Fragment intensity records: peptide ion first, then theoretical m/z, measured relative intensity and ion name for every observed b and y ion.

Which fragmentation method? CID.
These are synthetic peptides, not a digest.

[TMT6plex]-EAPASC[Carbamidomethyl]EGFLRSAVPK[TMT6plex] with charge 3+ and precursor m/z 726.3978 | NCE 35
1) 359.213;290 (b1)
2) 376.276;130 (y1)
3) 430.250;290 (b2)
4) 443.787;20 (y6^2)
5) 473.328;919 (y2)
6) 500.329;20 (y7^2)
7) 527.303;30 (b3)
8) 572.397;100 (y3)
9) 573.863;30 (y8^2)
10) 598.340;100 (b4)
11) 602.374;939 (y9^2)
12) 643.434;60 (y4)
13) 666.896;70 (y10^2)
14) 685.372;100 (b5)
15) 730.466;40 (y5)
16) 746.911;40 (y11^2)
17) 767.880;60 (b12^2)
18) 790.427;110 (y12^2)
19) 803.398;180 (b13^2)
20) 825.945;90 (y13^2)
21) 845.402;80 (b6)
22) 852.932;380 (b14^2)
23) 874.472;999 (y14^2)
24) 886.567;20 (y6)
25) 901.459;50 (b15^2)
26) 909.990;709 (y15^2)
27) 974.445;569 (b7)
28) 1031.467;110 (b8)
29) 1178.535;80 (b9)
30) 1203.741;30 (y9)
31) 1291.619;40 (b10)
32) 1704.858;50 (b14)

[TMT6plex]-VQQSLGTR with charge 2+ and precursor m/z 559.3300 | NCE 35
1) 175.119;230 (y1)
2) 276.167;51 (y2)
3) 329.239;487 (b1)
4) 331.185;51 (y6^2)
5) 333.188;102 (y3)
6) 395.214;26 (y7^2)
7) 446.272;154 (y4)
8) 457.297;384 (b2)
9) 533.304;307 (y5)
10) 585.356;333 (b3)
11) 661.363;256 (y6)
12) 672.388;615 (b4)
13) 785.472;717 (b5)
14) 789.421;999 (y7)
15) 842.493;410 (b6)
16) 943.541;435 (b7)

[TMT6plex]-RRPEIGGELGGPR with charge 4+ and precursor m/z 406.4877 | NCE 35
1) 136.589;20 (y2^2)
2) 165.100;20 (y3^2)
3) 175.119;20 (y1)
4) 193.611;40 (y4^2)
5) 250.153;110 (y5^2)
6) 256.827;40 (b4^3)
7) 272.172;100 (y2)
8) 329.193;170 (y3)
9) 332.536;50 (b7^3)
10) 375.551;879 (b8^3)
11) 384.738;30 (b4^2)
12) 386.271;919 (b1)
13) 413.226;320 (y12^3)
14) 432.252;370 (b10^3)
15) 441.280;20 (b5^2)
16) 451.260;100 (b11^3)
17) 469.790;20 (b6^2)
18) 498.301;70 (b7^2)
19) 499.299;100 (y5)
20) 541.285;10 (y11^2)
21) 562.822;999 (b8^2)
22) 619.364;210 (b9^2)
23) 647.875;10 (b10^2)

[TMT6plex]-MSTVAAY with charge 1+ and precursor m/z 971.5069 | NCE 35
1) 361.211;80 (b1)
2) 448.243;90 (b2)
3) 549.290;300 (b3)
4) 648.359;589 (b4)
5) 719.396;999 (b5)
6) 790.433;929 (b6)